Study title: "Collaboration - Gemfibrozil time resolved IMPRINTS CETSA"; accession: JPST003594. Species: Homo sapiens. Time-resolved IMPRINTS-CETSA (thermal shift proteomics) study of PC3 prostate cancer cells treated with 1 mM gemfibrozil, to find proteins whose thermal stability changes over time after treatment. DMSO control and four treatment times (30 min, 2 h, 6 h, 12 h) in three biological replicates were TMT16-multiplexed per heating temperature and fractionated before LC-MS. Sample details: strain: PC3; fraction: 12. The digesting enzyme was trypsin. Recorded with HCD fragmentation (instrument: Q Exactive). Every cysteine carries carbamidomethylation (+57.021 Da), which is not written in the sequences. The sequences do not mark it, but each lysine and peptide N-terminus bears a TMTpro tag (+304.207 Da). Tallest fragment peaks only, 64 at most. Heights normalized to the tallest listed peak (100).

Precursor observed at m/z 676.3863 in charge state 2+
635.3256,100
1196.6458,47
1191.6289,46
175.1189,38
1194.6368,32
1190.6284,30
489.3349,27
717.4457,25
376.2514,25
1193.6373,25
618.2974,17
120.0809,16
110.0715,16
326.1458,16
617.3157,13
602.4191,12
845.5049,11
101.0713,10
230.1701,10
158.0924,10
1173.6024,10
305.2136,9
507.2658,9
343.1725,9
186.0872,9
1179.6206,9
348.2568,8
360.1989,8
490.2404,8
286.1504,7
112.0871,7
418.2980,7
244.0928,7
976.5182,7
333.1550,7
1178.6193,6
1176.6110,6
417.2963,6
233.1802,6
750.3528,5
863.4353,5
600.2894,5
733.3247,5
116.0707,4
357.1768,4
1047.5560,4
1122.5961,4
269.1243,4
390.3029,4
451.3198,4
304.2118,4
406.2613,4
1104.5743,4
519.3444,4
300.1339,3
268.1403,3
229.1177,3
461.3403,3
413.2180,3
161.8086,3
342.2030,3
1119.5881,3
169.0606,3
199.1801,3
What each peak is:
175.1189,y1
360.1989,y3
507.2658,y4
635.3256,y5
750.3528,y6
863.4353,y7
976.5182,y8
376.2514,b1
489.3349,b2
602.4191,b3
717.4457,b4
845.5049,b5
158.0924,y1-NH3
286.1504,y2-NH3
343.1725,y3-NH3
490.2404,y4-NH3
618.2974,y5-NH3
733.3247,y6-NH3
348.2568,a1
461.3403,a2
186.0872,int GQ
229.1177,int ID
244.0928,int DQ
333.1550,int QFG
342.2030,int IID
357.1768,int IDQ
101.0713,immonium Q
112.0871,immonium R-NH3
120.0809,immonium F
305.2136,cleaved tag
Suggested sequence: AIIDQFGQR
Est. probability: 0.99
Modifications: only the fixed ones; Formula: C54[13C]7H99N15[15N]2O17; Precursor error: +0.0 ppm; Backbone bonds with an ion: 7 of 8; Neutral mass: 1350.758 Da; Order not fixed by the main ion series: G7-Q8